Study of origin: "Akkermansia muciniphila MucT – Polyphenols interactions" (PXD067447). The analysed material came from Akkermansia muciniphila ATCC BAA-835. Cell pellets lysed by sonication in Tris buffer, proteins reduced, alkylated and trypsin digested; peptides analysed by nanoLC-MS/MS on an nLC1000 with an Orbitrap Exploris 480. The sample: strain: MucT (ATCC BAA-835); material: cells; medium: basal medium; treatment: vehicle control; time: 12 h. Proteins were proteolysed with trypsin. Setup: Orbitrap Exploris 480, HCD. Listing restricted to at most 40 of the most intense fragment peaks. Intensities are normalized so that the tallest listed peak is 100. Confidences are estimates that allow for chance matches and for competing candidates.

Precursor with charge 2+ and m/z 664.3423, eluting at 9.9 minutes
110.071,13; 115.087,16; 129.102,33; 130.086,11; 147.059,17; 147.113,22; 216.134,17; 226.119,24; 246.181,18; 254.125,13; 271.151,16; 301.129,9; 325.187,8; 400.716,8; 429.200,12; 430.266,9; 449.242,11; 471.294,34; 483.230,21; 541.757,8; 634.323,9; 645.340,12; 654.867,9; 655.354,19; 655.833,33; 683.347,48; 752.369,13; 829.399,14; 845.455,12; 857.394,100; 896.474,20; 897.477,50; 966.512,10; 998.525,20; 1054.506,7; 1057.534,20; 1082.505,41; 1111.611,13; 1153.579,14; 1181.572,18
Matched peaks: 147.113 y1 +K, 246.181 y2 +V, 471.294 y4 +PQ, 645.340 y5 +C(+71.04), 845.455 y7 +TV, 1057.534 y9 +PD, 271.151 b2 +NR, 483.230 b4 +PD, 683.347 b6 +TV, 857.394 b7 +C(+71.04), 429.200 b7++, 1082.505 b9 +PQ, 541.757 b9++, 1181.572 b10 +V, 129.102 y1-H2O, 130.086 y1-NH3, 254.125 b2-NH3, 655.354 a6, 829.399 a7, 1054.506 a9, 1153.579 a10, 655.833 prec-NH3++, 226.119 internal-PQ, 325.187 internal-PQV
Peptide call: NRPDTVC(+71.04)PQVK - 90%
PTMs: propionamide on C7
Elemental formula: C55H94N18O18S
Calculated monoisotopic mass: 1326.6714 Da
Intensity explained: 70%
Cleavages seen: 6 of 10
Protein: Branched-chain-amino-acid aminotransferase (ilvE, B2UQ25)
Protein positions: 139-149
Organism: Akkermansia muciniphila